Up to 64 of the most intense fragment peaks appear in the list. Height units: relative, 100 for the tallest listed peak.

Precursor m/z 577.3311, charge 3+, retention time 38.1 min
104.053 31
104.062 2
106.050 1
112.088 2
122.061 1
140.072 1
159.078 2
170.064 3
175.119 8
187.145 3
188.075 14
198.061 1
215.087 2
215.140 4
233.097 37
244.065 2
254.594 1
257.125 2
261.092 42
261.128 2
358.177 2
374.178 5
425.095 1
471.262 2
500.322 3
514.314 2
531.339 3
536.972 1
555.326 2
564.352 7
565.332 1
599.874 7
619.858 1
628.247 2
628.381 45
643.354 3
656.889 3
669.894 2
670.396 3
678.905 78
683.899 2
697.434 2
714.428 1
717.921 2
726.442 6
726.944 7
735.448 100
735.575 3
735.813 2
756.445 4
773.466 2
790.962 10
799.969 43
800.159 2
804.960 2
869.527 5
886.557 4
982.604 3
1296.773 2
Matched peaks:
104.053  imm(M)
112.088  imm(R-NH3)
159.078  int TG
175.119  y1
187.145  int LT-CO
215.140  int LT
233.097  a2
257.125  int GAQ
261.092  b2
374.178  b3
500.322  y8++
514.314  y4-NH3
531.339  y4
564.352  y9++
599.874  y10++
628.381  y11++
643.354  y5-NH3
669.894  y12-H2O++
670.396  y12-NH3++
678.905  y12++
726.442  y13-H2O++
726.944  y13-H2O++ iso1
735.448  y13++
756.445  y6-NH3
773.466  y6
790.962  y14-H2O++
799.969  y14++
869.527  y7-NH3
886.557  y7
982.604  y8-NH3
Proposed peptide: MELTGAQILLESLRR
Match confidence: 0.99
Modifications: none | Elemental formula: C74H132N22O23S | Mass error: +9.1 ppm | Matched intensity: 88% | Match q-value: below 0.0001 | Observed mass: 1728.971 Da

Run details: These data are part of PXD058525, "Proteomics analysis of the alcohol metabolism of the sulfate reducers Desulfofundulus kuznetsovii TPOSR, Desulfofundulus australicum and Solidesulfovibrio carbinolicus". Mid-exponential cells pelleted, sonicated, reduced (DTT), urea-denatured, acrylamide-alkylated, protein aggregation capture on magnetic beads, on-bead trypsin digestion, C8 cleanup; label-free nLC-MS/MS on Orbitrap Exploris 480. Sample details: material: cells; genotype: wild type; treatment: electron donor: ethanol; dose: 20 mM; medium: sulfate basal medium with cobalt and vitamin B12; time: mid-exponential phase. Digestion enzyme: trypsin. The spectra come from Orbitrap Exploris 480, and fragmentation was by HCD.